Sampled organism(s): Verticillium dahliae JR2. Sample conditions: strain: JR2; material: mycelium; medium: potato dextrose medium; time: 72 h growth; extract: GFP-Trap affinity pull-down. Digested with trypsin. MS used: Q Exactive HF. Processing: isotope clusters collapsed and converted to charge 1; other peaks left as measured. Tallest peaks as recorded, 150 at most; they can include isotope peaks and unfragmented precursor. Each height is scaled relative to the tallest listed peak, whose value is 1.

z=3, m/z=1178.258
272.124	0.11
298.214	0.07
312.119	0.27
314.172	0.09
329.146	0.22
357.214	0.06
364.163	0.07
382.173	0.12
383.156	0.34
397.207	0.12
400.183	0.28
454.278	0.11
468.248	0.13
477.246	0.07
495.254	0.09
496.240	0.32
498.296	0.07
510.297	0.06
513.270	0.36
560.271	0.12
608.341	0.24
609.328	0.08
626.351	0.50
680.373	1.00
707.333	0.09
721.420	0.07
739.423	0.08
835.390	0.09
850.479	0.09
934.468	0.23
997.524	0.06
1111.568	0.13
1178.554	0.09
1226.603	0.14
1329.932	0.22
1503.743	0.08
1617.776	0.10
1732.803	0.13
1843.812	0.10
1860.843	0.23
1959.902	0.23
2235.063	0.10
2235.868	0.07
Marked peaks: y4 (454.278); y6 +PE (680.373); y8 +GL (850.479); y10 +NF (1111.568); y11 +D (1226.603); y14 +DYL (1617.776); y15 +D (1732.803); y16 +Q (1860.843); y17 +V (1959.902); y19 +FQ (2235.063); b3 +QAE (329.146); b4 +A (400.183); b5 +I (513.270); b6 +L (626.351); b7 +I (739.423); y16-NH3 (1843.812); b3-NH3 (312.119); b4-H2O (382.173); b4-NH3 (383.156); b5-H2O (495.254); b5-NH3 (496.240); b6-H2O (608.341); b6-NH3 (609.328); b7-H2O (721.420); int(AEA) (272.124); int(AIL) (298.214); int(EAI) (314.172); int(PEH) (364.163); int(PLGE) (397.207); int(LPEH) (477.246); int(PLGEY) (560.271)
Candidates:
* QAEAILIPLGEYFQVQDDYLDNFGLPEHIGK, probability 0.90
Elemental formula: C163H242N38O50
Monoisotopic mass: 3531.7562 Da
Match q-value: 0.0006
Measured neutral mass: 3531.752 Da